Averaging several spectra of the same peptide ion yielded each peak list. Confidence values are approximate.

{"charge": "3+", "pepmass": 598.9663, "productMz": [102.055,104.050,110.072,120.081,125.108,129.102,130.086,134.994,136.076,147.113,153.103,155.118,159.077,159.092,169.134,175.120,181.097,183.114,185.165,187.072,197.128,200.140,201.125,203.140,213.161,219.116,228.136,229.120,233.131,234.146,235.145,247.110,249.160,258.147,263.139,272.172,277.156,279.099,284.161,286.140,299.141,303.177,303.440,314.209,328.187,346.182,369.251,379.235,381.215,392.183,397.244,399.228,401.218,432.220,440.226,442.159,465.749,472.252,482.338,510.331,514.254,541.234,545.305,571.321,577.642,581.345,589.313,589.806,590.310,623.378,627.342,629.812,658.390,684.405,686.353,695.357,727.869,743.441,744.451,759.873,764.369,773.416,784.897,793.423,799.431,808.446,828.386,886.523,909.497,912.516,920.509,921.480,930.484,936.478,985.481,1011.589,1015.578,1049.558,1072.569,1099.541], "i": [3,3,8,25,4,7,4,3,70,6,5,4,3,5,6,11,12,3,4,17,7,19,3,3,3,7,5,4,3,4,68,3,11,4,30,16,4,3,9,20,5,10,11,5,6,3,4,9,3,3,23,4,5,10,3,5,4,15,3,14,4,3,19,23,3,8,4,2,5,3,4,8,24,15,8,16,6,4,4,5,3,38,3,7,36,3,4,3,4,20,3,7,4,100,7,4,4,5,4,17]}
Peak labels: 175.120 is y1 +R, 793.423 is y7, 930.484 is y8 +H, 465.749 is y8 2+, 629.812 is y12 2+, 686.353 is y13 2+ +I, 759.873 is y14 2+ +M[+15.9949], 277.156 is b2 +YL, 472.252 is y4-H2O, 571.321 is y5-H2O, 727.869 is y14-CH4SO 2+, 249.160 is a2, 577.642 is prec-CH4SO 3+, 102.055 is Imm-E, 110.072 is Imm-H, 120.081 is Imm-F, 136.076 is Imm-Y
Best hit: YLM[+15.9949]IGAAEHGFVDTVR
Confidence: 90%
Formula: C80H123N21O24S | From protein: Transcription-repair-coupling factor (mfd, P30958) | Location: 424-439 | Species: Escherichia coli | Stretches of unproven order: Y1-L2, G5-E8, G10-V15

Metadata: The biological source of the sample is Escherichia coli. Method used for fragmentation: HCD.